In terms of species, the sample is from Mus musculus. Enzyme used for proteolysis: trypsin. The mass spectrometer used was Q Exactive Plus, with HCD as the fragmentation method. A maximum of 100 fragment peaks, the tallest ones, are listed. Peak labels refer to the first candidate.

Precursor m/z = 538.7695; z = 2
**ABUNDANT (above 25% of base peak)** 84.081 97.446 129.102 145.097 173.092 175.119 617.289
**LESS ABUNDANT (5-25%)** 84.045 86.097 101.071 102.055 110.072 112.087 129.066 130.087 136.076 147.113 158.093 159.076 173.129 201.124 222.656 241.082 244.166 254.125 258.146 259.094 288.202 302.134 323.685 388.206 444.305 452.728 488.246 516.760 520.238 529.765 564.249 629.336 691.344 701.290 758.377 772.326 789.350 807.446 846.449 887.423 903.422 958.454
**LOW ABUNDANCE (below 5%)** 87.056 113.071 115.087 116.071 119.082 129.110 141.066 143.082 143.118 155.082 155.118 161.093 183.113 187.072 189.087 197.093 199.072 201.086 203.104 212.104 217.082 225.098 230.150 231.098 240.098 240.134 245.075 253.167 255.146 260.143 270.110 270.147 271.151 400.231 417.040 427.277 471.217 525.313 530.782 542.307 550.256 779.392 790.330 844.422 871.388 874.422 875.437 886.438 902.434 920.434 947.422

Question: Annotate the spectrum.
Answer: 175.119: y1 +R; 288.202: y2 +L; 444.305: y3 +R; 323.685: y5^2 +SD; 388.206: y6^2 +E; 452.728: y7^2 +E; 488.246: y8^2 +A; 173.092: b2 +TA; 302.134: b3 +E; 158.093: y1-17; 427.277: y3-17; 542.307: y4-17; 629.336: y5-17; 758.377: y6-17; 886.438: y7-18; 887.423: y7-17; 958.454: y8-17; 155.082: b2-18; 145.097: a2; 529.765: precursor-18^2; 84.045: E-18 immonium; 86.097: L/I immonium; 102.055: E immonium; 112.087: R-17 immonium

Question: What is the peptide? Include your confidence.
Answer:
1. TAEESDRLR, 99%

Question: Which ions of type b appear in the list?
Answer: b2 and b3.